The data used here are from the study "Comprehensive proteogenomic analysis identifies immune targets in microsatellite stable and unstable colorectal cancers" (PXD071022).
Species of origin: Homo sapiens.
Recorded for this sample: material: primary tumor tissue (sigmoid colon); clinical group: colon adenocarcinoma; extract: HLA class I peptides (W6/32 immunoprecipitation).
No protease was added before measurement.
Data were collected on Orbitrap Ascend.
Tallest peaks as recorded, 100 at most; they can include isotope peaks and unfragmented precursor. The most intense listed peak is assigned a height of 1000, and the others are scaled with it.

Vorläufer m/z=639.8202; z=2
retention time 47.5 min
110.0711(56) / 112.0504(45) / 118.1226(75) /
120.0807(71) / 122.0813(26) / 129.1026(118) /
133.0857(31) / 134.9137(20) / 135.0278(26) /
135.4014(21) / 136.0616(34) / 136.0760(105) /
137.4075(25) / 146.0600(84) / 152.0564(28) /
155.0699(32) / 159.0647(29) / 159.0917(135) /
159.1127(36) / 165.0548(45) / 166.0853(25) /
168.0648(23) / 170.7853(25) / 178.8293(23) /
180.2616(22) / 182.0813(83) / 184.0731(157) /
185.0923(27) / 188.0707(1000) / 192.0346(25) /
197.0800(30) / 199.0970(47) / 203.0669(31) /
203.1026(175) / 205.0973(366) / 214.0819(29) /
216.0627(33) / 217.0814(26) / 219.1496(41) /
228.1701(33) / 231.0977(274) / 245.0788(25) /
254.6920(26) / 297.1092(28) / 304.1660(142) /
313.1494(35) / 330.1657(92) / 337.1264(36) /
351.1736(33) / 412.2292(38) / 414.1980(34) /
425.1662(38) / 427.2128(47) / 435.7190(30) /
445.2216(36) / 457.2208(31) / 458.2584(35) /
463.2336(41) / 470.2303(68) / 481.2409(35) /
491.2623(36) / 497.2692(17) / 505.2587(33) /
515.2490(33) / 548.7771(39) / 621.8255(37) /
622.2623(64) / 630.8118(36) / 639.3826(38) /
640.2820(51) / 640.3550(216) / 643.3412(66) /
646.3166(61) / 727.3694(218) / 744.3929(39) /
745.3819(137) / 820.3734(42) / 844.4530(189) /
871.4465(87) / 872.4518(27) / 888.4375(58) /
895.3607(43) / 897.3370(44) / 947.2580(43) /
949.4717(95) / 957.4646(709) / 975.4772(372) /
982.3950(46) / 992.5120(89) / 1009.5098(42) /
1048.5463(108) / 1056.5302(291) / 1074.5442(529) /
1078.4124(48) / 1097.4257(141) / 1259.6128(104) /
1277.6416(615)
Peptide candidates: {"TEVKGQTSGSVW": "almost certain, 99%"}
Chemical formula: C55H87N15O20
Calculated monoisotopic mass: 1277.6252 Da
Error: +0.5 ppm
Matched intensity: 41%
Backbone bonds with an ion: 8 of 11
Source protein: DDB1- and CUL4-associated factor 15 (DCAF15, Q66K64)
Position in protein: 537-548
Observed mass: 1277.626 Da
Identified fragments: imm(W) (159.0917) | a2 (203.1026) | y1 (205.0973) | VK internal (228.1701) | b2 (231.0977) | y2 (304.1660) | b3 (330.1657) | b9-H2O²⁺ (435.7190) | b4 (458.2584) | b5-H2O (497.2692) | prec-H2O²⁺ (630.8118) | b6 (643.3412) | b7-NH3 (727.3694) | b7 (744.3929) | b9 (888.4375) | y9 (949.4717) | b10-H2O (957.4646) | b10 (975.4772) | y10 (1048.5463) | b11-H2O (1056.5302) | b11 (1074.5442)